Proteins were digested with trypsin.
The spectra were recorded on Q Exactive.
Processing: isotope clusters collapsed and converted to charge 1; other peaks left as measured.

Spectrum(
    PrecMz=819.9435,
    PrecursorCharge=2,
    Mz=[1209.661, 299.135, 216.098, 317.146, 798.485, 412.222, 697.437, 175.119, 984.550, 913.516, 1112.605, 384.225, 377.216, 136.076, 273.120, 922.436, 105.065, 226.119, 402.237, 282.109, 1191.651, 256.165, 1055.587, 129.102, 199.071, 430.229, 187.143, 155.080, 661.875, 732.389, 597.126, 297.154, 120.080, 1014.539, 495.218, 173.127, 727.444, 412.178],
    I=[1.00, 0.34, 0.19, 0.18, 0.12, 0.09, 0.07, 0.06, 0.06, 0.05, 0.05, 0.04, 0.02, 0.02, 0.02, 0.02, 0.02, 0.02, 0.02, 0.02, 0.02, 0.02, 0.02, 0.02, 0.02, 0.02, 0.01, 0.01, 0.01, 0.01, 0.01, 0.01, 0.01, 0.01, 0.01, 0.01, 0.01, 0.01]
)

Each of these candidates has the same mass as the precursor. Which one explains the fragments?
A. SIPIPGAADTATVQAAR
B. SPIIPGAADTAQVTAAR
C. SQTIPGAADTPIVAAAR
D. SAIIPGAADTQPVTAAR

The answer is SQTIPGAADTPIVAAAR, option C.

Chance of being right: 99%
Ion assignments: 175.119 (y1), 697.437 (y7), 798.485 (y8), 913.516 (y9), 984.550 (y10), 1055.587 (y11), 1112.605 (y12), 1209.661 (y13), 661.875 (y14++), 216.098 (b2), 317.146 (b3), 430.229 (b4), 1191.651 (y13-H2O), 199.071 (b2-NH3), 299.135 (b3-H2O), 412.222 (b4-H2O), 402.237 (a4), 226.119 (PGA internal), 297.154 (PGAA internal)